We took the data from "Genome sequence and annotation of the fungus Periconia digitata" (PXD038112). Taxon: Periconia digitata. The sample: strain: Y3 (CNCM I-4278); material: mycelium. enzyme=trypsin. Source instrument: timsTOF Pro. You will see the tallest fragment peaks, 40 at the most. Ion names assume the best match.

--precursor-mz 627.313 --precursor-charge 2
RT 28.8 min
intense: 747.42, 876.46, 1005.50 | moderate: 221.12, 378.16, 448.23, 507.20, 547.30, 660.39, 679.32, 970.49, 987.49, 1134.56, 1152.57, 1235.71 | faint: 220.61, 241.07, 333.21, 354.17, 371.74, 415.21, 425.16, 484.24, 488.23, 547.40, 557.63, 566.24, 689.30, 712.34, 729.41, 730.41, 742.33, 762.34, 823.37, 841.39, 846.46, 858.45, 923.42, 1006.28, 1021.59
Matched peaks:
- 221.12: a2
- 333.21: y3
- 378.16: b3
- 448.23: y4
- 507.20: b4
- 547.30: y5
- 660.39: y6
- 689.30: b6-H2O
- 729.41: y7-H2O
- 747.42: y7
- 858.45: y8-H2O
- 876.46: y8
- 987.49: y9-H2O
- 1005.50: y9
- 1134.56: y10-H2O
- 1152.57: y10
Peptide matches:
1. TFEESIVDSVK, probability 99%
PTMs: none
Matched intensity: 78%
Protein match: NAD-dependent epimerase/dehydratase domain-containing protein (PDIGIT_LOCUS13538, A0A9W4USK6)
Location: 328-338
Organism: Periconia digitata
Observed mass: 1252.611 Da
Residues whose order the peaks leave open: S9-K11